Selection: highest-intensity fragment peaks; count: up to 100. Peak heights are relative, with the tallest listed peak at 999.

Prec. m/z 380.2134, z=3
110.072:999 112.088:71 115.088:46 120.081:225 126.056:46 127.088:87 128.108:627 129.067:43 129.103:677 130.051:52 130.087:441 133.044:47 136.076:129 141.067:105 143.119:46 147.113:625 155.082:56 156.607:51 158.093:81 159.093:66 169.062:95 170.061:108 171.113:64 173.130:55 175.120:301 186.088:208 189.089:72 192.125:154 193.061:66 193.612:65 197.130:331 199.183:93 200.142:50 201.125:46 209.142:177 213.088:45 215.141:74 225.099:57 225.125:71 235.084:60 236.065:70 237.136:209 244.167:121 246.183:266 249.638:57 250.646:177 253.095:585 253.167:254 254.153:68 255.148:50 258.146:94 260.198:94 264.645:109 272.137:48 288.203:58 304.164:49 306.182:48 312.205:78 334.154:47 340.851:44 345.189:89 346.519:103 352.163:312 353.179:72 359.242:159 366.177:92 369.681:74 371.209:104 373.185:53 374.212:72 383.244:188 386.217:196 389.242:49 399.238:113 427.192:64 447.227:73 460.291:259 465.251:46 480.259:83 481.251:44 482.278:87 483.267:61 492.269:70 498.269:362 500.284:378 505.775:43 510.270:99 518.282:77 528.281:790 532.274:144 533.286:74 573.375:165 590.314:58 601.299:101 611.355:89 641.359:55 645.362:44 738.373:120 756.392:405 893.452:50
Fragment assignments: imm(H) (110.072); imm(R-NH3) (112.088); a1 (128.108); y1-H2O (129.103); y1-NH3 (130.087); y1 (147.113); b2²⁺ (156.607); y3²⁺ (192.125); int(HV-CO) (209.142); int(DH-CO) (225.099); int(HV) (237.136); y2 (246.183); y4²⁺ (249.638); int(DH) (253.095); b4²⁺ (264.645); y5²⁺ (306.182); b2 (312.205); int(DHV) (352.163); int(IDH) (366.177); int(RSE) (373.185); precursor-H2O³⁺ (374.212); y3 (383.244); b3 (399.238); b7²⁺ (447.227); int(IDHV) (465.251); y4-H2O (480.259); y8-H2O²⁺ (483.267); y8²⁺ (492.269); y4 (498.269); a4 (500.284); b4-H2O (510.270); b4 (528.281); y5 (611.355); b5 (641.359); b6 (756.392); b7 (893.452)
Sequence: [Acetyl]-LRSEIDHVK
Confidence: likely, 80%
Also possible: something else, long shot, 20%

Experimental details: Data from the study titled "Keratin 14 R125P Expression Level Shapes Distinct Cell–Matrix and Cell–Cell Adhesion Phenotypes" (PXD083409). Derived from Homo sapiens. The sample: material: integrin adhesion complexes from keratinocytes; time: 72 h culture; extract: DTBP-crosslinked integrin adhesion complex isolation, in-gel trypsin digestion. Peptides were produced with trypsin as the protease. MS used: Q Exactive HF.